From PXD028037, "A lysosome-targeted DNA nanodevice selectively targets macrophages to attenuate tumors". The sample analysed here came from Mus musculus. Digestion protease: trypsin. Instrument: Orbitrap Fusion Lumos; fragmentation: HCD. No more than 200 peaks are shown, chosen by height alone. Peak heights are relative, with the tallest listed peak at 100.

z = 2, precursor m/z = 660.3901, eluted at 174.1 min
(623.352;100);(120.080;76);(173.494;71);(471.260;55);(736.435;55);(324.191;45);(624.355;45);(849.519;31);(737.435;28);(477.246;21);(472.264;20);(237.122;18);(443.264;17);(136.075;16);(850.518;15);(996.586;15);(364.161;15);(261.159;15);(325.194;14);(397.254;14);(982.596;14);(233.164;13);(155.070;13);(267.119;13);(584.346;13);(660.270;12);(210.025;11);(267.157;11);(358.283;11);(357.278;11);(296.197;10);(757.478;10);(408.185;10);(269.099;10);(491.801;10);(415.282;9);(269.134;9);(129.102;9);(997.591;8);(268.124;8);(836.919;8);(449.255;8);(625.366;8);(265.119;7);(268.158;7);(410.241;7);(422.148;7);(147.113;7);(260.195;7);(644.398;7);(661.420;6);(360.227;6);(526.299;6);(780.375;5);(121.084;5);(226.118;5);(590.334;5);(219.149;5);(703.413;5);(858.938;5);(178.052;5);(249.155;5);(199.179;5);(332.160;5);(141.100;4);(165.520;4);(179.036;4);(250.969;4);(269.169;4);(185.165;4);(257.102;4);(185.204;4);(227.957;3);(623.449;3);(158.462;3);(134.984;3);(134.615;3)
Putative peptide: [Gln->pyro-Glu]-QLVFLLPEHLK, 99%
Mods: cyclisation to pyroglutamate on the N-terminus; Chemical formula: C65H102N14O15; Calculated monoisotopic mass: 1318.7649 Da; Precursor mass error: +0.6 ppm; Matched intensity: 61%; Protein: Ribonuclease H2 subunit B (Rnaseh2b, Q80ZV0); Residues: 14-24; Neutral mass: 1318.766 Da; Order taken from the database: Q1-V3
Peak labels: 147.113 y1 +K, 260.195 y2 +L, 397.254 y3 +H, 526.299 y4 +E, 623.352 y5 +P, 736.435 y6 +L, 849.519 y7 +L, 996.586 y8 +F, 324.191 b3 +[Gln->pyro-Glu]-QLV, 471.260 b4 +F, 584.346 b5 +L, 129.102 y1-18, 296.197 a3, 443.264 a4, 233.164 internal-FL-28, 261.159 internal-FL, 360.227 internal-LVF, 364.161 internal-PEH, 477.246 internal-LPEH, 120.080 immonium F, 121.084 immonium F M+1, 325.194 b3 M+1, 472.264 b4 M+1, 624.355 y5 M+1, 737.435 y6 M+1, 850.518 y7 M+1, 997.591 y8 M+1